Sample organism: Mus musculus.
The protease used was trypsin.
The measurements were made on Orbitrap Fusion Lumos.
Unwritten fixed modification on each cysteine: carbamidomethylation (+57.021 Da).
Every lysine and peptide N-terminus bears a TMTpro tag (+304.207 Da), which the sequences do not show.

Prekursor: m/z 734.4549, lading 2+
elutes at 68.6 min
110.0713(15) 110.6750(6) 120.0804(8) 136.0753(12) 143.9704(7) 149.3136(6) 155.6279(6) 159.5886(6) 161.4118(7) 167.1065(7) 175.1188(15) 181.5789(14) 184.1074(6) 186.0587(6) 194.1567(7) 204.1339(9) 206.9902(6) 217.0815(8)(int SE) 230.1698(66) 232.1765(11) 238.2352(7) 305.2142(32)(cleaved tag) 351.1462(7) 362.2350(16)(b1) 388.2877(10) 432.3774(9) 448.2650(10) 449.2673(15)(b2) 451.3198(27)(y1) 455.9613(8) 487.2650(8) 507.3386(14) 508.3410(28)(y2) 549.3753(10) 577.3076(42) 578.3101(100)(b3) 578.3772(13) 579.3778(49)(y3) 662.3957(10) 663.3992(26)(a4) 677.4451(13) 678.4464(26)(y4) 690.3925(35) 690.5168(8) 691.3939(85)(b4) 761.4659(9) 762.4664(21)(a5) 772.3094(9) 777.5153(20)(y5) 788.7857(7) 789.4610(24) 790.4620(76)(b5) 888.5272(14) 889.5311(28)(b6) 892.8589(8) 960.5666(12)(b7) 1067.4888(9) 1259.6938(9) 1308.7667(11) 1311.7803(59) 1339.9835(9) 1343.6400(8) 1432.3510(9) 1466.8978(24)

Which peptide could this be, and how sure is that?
{"GSELVVAGK": 0.95}

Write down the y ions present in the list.
y1, y2, y3, y4 and y5.

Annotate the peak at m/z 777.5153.
What appears at m/z 777.5153 is y5, namely the last 5 residues (VVAGK), charge 1+.

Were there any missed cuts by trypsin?
Missed cleavages: none.